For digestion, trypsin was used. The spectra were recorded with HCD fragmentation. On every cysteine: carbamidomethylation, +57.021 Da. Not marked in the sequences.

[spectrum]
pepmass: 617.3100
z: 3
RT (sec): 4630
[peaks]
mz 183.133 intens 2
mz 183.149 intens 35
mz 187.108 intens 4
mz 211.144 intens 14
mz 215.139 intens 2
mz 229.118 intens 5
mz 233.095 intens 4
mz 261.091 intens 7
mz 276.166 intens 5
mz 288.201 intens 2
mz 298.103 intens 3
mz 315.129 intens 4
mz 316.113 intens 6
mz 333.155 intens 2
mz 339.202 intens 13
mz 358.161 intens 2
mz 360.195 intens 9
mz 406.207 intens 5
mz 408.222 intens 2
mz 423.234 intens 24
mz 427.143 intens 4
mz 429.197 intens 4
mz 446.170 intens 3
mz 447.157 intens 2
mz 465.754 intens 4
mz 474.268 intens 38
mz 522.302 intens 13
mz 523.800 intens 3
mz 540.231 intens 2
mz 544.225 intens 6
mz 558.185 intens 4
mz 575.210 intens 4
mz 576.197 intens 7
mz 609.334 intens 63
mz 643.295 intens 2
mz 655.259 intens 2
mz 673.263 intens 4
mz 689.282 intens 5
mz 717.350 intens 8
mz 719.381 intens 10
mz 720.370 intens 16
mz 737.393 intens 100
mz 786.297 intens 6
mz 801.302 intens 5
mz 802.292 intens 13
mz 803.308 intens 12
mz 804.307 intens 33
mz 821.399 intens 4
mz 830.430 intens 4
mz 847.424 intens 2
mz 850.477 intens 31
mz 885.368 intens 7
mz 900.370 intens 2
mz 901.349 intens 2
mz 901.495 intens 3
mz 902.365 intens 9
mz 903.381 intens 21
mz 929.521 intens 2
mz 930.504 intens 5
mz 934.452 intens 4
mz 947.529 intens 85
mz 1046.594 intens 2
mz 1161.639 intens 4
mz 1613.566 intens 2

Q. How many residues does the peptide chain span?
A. 16 residues long.

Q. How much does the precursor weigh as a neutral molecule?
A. The value is 1848.908 Da, the product of (m/z − 1.00728) and 3.

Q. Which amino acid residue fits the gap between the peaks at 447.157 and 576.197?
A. That is a gap of 129.040, so it matches glutamate (E) (residue mass 129.043).

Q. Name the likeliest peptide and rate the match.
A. MEN(deam)AELDVPIQSVFTR [very high, 99%]

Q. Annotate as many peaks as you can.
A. 183.149 [int PI-CO], 187.108 [int SV], 211.144 [int PI], 229.118 [int LD], 233.095 [a2], 261.091 [b2], 276.166 [y2], 298.103 [int EN(deam)A-H2O], 316.113 [int EN(deam)A], 339.202 [int PIQ], 358.161 [int ELD], 360.195 [y6-H2O^2], 406.207 [y3-NH3], 423.234 [y3], 429.197 [int N(deam)AEL], 447.157 [b4], 465.754 [y8-NH3^2], 474.268 [y8^2], 522.302 [y4], 523.800 [y9^2], 558.185 [b5-H2O], 576.197 [b5], 609.334 [y5], 689.282 [b6], 719.381 [y6-H2O], 720.370 [y6-NH3], 737.393 [y6], 786.297 [b7-H2O], 804.307 [b7], 850.477 [y7], 885.368 [b8-H2O], 903.381 [b8], 929.521 [y8-H2O], 930.504 [y8-NH3], 947.529 [y8], 1046.594 [y9]

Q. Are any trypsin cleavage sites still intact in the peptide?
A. Zero missed sites.

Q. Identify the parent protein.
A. Thrombospondin-1 (THBS1, P07996), residues 174 to 189.